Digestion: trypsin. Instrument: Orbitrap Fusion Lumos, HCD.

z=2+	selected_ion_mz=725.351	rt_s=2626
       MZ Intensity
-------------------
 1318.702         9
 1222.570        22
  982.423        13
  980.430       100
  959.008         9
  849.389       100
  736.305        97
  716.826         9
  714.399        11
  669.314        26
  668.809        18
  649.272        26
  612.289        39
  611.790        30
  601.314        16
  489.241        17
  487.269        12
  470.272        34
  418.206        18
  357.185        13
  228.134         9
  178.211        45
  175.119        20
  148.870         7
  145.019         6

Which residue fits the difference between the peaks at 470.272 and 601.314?
Peak-to-peak difference 131.042; matches methionine (M), residue mass 131.040.

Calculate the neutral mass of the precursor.
(m/z − 1.00728) × 2 = 1448.687 Da.

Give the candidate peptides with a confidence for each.
INK(+114.04)MLSC(+57.02)AGADR
Reliability: confident

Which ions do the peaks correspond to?
175.12 (y1), 228.13 (b2), 418.21 (y4), 470.27 (b3), 487.27 (int K(+114.04)ML), 489.24 (y5), 601.31 (b4), 611.79 (y10^2+), 612.29 (y10^2+ M+1), 649.27 (y6), 668.81 (y11^2+), 669.31 (y11^2+ M+1), 714.40 (b5), 736.31 (y7), 849.39 (y8), 980.43 (y9), 1222.57 (y10)